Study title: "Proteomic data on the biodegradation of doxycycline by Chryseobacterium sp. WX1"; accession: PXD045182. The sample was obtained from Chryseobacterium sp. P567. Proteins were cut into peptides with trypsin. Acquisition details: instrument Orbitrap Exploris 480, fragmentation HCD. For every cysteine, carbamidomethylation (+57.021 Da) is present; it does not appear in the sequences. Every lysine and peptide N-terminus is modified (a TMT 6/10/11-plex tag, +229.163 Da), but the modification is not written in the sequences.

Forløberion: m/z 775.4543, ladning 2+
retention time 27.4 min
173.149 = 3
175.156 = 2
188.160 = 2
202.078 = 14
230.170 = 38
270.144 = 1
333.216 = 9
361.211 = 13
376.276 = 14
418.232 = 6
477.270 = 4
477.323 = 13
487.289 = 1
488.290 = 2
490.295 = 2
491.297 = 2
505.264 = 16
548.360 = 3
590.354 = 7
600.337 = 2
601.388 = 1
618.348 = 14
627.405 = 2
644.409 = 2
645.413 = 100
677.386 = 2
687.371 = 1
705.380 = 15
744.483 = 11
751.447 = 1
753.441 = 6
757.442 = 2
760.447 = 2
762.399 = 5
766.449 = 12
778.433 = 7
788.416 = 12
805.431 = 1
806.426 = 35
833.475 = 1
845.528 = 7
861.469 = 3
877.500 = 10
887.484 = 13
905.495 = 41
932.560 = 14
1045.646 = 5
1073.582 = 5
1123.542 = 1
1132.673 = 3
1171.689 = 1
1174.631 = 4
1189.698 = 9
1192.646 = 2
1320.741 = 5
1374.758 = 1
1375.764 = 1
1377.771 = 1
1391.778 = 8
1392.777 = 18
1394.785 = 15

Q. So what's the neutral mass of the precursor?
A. The calculation (m/z − 1.00728) × 2 returns 1548.894 Da.

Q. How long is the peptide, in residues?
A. It contains 11 residues.

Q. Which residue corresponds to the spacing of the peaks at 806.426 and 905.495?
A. The difference is 99.069, which corresponds to valine (V), residue mass 99.068.

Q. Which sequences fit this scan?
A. MGSLSTVPATK 0.99

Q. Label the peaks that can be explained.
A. y1 +K 376.28, y2 +T 477.32, y3 +A 548.36, y4 +P 645.41, y5 +V 744.48, y6 +T 845.53, y7 +S 932.56, y8 +L 1045.65, y9 +S 1132.67, y10 +G 1189.70, b1 +M 361.21, b2 +G 418.23, b3 +S 505.26, b4 +L 618.35, b5 +S 705.38, b6 +T 806.43, b7 +V 905.50, b9 +PA 1073.58, b10 +T 1174.63, y4-H2O 627.41, y10-H2O 1171.69, b4-H2O 600.34, b5-H2O 687.37, b6-H2O 788.42, b7-H2O 887.48, a1 333.22, a3 477.27, a4 590.35, a5 677.39, a6 778.43, a7 877.50, precursor-H2O^2+ 766.45, PAT internal 270.14, tag ion 230.17

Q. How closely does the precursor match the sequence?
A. The calculated value is m/z 775.4548, and the resulting error is -0.7 ppm.